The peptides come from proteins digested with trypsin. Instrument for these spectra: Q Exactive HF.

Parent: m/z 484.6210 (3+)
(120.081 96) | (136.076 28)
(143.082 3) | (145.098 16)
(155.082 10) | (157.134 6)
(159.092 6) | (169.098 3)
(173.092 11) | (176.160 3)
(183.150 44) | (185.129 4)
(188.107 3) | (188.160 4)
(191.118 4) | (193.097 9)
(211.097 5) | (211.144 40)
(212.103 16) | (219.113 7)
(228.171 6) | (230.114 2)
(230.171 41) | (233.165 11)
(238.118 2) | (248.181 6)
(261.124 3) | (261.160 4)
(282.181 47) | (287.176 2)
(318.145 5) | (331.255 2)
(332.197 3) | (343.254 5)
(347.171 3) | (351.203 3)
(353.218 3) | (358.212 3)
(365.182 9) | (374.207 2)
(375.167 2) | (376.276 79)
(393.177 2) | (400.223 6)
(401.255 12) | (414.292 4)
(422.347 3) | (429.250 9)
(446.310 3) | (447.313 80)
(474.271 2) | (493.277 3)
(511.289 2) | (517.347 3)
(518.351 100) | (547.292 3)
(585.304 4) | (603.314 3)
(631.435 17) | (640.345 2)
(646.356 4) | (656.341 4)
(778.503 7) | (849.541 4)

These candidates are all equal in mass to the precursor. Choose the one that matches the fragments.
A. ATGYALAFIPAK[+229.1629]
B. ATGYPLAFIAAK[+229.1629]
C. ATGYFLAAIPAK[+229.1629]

B, peptide ATGYPLAFIAAK[+229.1629]. Ion types: b and y; matched: 5 for A, 10 for B and 5 for C.

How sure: very high
Annotation:
mz,ion
120.081,Imm-F
136.076,Imm-Y
143.082,internal AA
145.098,a2+
155.082,b2-H2O+
157.134,internal LA-CO
173.092,b2+
183.150,internal PL-CO
185.129,internal LA
191.118,internal AF-CO
211.144,internal PL
212.103,b3-H2O+
219.113,internal AF
230.114,b3+
230.171,tag ion
233.165,internal FI-CO
261.124,internal YP
261.160,internal FI
282.181,internal PLA
318.145,internal GYP
332.197,internal LAF
365.182,a4+
374.207,internal YPL
375.167,b4-H2O+
376.276,y1+
393.177,b4+
429.250,internal PLAF
447.313,y2+
518.351,y3+
585.304,b6-H2O+
603.314,b6+
631.435,y4+
656.341,b7-H2O+
778.503,y5+
849.541,y6+